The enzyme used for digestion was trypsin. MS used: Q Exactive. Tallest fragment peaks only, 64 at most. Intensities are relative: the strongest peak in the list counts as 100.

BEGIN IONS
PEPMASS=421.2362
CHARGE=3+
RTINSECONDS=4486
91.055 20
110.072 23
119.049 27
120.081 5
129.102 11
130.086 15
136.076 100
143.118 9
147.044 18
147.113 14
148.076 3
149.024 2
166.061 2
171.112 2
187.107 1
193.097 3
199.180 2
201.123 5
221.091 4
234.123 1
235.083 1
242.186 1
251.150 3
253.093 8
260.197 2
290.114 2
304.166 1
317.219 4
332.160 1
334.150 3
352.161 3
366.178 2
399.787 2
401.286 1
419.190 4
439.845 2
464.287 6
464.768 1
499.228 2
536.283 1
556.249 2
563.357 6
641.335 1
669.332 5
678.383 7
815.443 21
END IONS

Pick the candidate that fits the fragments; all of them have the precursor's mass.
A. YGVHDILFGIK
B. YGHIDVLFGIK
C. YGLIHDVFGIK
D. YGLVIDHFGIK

Answer: C, YGLIHDVFGIK. Looking at matched b and y ions, we get 5 for A, 5 for B, 9 for C and 6 for D.

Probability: 99%
Identified fragments: 110.07 [imm(H)], 120.08 [imm(F)], 129.10 [y1-H2O+], 130.09 [y1-NH3+], 136.08 [imm(Y)], 143.12 [int(GL-CO)], 147.11 [y1+], 171.11 [int(GL)], 193.10 [a2+], 221.09 [b2+], 242.19 [y2-H2O+], 251.15 [int(IH)], 253.09 [int(HD)], 260.20 [y2+], 304.17 [int(VFG)], 317.22 [y3+], 352.16 [int(HDV)], 366.18 [int(IHD)], 419.19 [int(DVFG)], 464.29 [y4+], 464.77 [y8++], 499.23 [int(HDVF)], 563.36 [y5+], 678.38 [y6+], 815.44 [y7+]